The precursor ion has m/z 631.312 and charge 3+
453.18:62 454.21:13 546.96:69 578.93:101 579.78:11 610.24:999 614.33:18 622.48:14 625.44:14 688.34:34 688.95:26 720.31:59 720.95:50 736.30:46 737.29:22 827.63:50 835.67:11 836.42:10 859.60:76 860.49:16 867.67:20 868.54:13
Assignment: [+229.1629]-K[+229.1629]YSM[+15.9949]GDAPDYDR
Probability: 0.90
Chemical formula: C76[13C]8H128N18[15N]2O27S
Share of listed intensity explained: 22%
Measured neutral mass: 1890.914 Da
Stretches of unproven order: K1-D6, A7-D9, Y10-D11
Assigned peaks:
  453.18 y3
  454.21 y3 isotope
  578.93 b6²⁺
  720.31 b9²⁺
  736.30 y6
  737.29 y6 isotope
  859.60 b11²⁺

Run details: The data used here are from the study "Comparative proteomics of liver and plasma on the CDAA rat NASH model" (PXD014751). Sampled organism(s): Rattus norvegicus. Sample conditions: strain: Han Wistar (RjHan:WI); time: 12 weeks on diet; diet: CDAA and CSAA animals mixed in one TMT plex. Digestion protease: trypsin. Instrument and fragmentation method: Orbitrap Fusion Lumos, CID. Fragment masses are of low resolution, good to about 0.5 m/z.